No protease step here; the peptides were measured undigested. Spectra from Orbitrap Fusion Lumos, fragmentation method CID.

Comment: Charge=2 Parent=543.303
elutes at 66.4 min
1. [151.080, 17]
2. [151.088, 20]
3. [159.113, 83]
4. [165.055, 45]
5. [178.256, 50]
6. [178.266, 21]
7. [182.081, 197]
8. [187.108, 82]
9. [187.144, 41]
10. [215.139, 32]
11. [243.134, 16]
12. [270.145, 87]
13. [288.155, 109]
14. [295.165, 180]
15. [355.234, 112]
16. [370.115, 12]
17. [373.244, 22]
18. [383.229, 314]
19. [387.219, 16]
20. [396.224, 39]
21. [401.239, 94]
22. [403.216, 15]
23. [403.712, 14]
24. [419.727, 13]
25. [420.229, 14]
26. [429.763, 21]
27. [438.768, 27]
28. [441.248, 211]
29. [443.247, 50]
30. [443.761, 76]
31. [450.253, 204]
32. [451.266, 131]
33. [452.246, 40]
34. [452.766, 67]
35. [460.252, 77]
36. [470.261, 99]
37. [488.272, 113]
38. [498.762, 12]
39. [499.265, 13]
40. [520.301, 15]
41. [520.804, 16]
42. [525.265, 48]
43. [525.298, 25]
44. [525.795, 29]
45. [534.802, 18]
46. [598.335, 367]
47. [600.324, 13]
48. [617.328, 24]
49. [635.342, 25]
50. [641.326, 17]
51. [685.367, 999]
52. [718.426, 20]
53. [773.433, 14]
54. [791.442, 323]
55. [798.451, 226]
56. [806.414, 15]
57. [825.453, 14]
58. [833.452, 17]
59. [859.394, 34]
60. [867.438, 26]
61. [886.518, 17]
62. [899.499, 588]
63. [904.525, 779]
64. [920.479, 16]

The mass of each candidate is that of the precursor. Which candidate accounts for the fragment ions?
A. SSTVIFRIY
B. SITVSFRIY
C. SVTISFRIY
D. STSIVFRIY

Candidate C, SVTISFRIY. Matching b and y ions: 10 for A, 13 for B, 17 for C and 10 for D.

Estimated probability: 99%
Labelled peaks: 685.367 is y(5); 904.525 is b(8); 899.499 is y(7); 598.335 is y(4); 791.442 is b(7); 383.229 is b(4)-H2O; 798.451 is y(6); 441.248 is y(7)-H2O^2; 450.253 is y(7)^2; 182.081 is y(1); 295.165 is y(2); 451.266 is y(3); 488.272 is b(5); 288.155 is b(3); 470.261 is b(5)-H2O; 401.239 is b(4); 270.145 is b(3)-H2O; 159.113 is a(2); 187.108 is b(2); 443.761 is b(8)-H2O^2; 452.766 is b(8)^2; 187.144 is internal TI-CO; 396.224 is b(7)^2; 215.139 is internal TI; 635.342 is b(6); 617.328 is b(6)-H2O; 373.244 is a(4); 886.518 is b(8)-H2O; 387.219 is b(7)-H2O^2; 773.433 is b(7)-H2O